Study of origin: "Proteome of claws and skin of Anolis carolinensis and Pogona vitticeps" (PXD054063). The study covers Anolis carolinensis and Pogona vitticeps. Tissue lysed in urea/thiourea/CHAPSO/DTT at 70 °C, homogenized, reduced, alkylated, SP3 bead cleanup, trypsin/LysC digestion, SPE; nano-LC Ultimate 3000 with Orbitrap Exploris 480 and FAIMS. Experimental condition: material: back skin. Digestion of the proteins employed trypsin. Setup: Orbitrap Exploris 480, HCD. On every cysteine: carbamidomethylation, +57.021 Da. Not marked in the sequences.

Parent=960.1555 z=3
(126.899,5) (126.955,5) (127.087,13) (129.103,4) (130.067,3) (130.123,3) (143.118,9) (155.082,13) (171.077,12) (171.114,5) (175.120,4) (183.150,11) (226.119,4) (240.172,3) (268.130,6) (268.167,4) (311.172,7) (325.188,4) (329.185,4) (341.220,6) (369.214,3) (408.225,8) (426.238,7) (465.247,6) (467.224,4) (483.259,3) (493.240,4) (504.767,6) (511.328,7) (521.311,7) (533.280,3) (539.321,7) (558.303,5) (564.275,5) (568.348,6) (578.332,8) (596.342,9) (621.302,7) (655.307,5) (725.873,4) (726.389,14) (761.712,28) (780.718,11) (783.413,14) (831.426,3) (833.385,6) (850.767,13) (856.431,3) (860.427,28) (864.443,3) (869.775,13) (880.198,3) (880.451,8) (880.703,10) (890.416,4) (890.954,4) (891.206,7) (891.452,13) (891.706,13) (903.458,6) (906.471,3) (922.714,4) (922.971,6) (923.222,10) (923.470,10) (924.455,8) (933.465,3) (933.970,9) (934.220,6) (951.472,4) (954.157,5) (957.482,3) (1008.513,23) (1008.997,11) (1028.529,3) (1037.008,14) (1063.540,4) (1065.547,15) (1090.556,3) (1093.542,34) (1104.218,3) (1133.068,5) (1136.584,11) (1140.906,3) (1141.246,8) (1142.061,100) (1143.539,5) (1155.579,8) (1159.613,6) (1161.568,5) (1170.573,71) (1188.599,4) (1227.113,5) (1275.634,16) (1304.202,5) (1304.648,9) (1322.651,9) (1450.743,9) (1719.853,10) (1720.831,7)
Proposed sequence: GLTGPIGPP[Oxidation]GPAGAPGDKGEAGPQGPAGPTGAR 90%
Modified residues: oxidation on P9
Calculated mass: 2877.4369 Da
Precursor error: +2.7 ppm
Matched intensity: 66%
Bond coverage: 19 of 32
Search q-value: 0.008
Taxon: Pogona vitticeps
Order taken from the database: G1-L2, G10-A12, G13-A14, P15-D17, G19-E20, P23-Q24, P26-A27, G28-A32
Annotation:
m/z 127.087: GP-CO internal
m/z 143.118: a2
m/z 155.082: GP internal
m/z 171.077: P[Oxidation]G internal
m/z 171.114: b2
m/z 175.120: y1
m/z 226.119: PQ internal
m/z 268.130: GPP[Oxidation] internal
m/z 268.167: GPI internal
m/z 311.172: b4-H2O
m/z 325.188: GPIG internal
m/z 329.185: b4
m/z 369.214: LTGP internal
m/z 408.225: b5-H2O
m/z 426.238: b5
m/z 467.224: P[Oxidation]GPAGA internal
m/z 493.240: PP[Oxidation]GPAG internal
m/z 504.767: y11^2
m/z 511.328: a6
m/z 521.311: b6-H2O
m/z 533.280: y12^2
m/z 539.321: b6
m/z 558.303: y6
m/z 568.348: a7
m/z 578.332: b7-H2O
m/z 596.342: b7
m/z 725.873: y16^2
m/z 726.389: y8
m/z 783.413: y9
m/z 860.427: y19^2
m/z 869.775: y30^3
m/z 903.458: y31^3
m/z 924.455: y21^2
m/z 951.472: y22-NH3^2
m/z 954.157: precursor-H2O^3
m/z 1008.513: y11
m/z 1037.008: y24^2
m/z 1065.547: y12
m/z 1093.542: y25^2
m/z 1133.068: y26-H2O^2
m/z 1136.584: y13
m/z 1142.061: y26^2
m/z 1159.613: b14
m/z 1161.568: y27-H2O^2
m/z 1170.573: y27^2
m/z 1227.113: y28^2
m/z 1275.634: y29^2
m/z 1304.648: y15-H2O
m/z 1322.651: y15
m/z 1450.743: y16
m/z 1719.853: y19